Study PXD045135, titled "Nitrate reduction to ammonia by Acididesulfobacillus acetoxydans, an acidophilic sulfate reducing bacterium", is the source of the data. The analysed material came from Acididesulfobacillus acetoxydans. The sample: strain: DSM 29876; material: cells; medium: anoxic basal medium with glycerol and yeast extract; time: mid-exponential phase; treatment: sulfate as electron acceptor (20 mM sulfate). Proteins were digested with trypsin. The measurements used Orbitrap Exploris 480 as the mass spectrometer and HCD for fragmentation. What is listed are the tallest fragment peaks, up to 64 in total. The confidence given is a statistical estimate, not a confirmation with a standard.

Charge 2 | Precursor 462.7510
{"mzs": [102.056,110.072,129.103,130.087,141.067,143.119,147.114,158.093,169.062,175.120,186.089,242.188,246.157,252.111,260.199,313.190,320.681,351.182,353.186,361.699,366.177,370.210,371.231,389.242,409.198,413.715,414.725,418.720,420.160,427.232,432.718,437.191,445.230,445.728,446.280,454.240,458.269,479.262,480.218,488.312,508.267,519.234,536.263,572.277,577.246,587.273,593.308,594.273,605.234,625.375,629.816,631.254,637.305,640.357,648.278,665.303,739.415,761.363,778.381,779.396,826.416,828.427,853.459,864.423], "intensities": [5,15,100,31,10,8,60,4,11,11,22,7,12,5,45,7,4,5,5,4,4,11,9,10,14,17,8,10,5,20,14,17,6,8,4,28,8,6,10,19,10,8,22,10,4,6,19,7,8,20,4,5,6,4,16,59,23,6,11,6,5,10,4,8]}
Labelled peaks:
129.103,y1-H2O
147.114,y1
665.303,b6
260.199,y2
130.087,y1-NH3
454.240,parent-NH3^2+
739.415,y6
536.263,b5
186.089,b2
427.232,y7^2+
625.375,y5
488.312,y4
437.191,b4
648.278,b6-NH3
110.072,imm. H
409.198,a4
778.381,b7
370.210,y6^2+
169.062,b2-NH3
508.267,a5
418.720,y7-NH3^2+
389.242,y3
371.231,y3-H2O
519.234,b5-NH3
242.188,y2-H2O
313.190,y5^2+
479.262,internal HVEI
761.363,b7-NH3
102.056,imm. E
351.182,internal NHV
252.111,internal NH
420.160,b4-NH3
361.699,y6-NH3^2+
158.093,a2
853.459,y7
366.177,internal HVE
Proposed sequence: ANNHVEIK
Certainty: 99%
Modifications: none | Formula: C39H65N13O13 | Theoretical neutral mass: 923.4825 Da | Bonds covered: 7 of 7 | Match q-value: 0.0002 | Protein match: 4Fe-4S ferredoxin-type iron-sulfur binding domain profile (DEACI_0620, A0A8S0WLE8) | Neutral mass: 923.487 Da | Residues the ladder does not order: none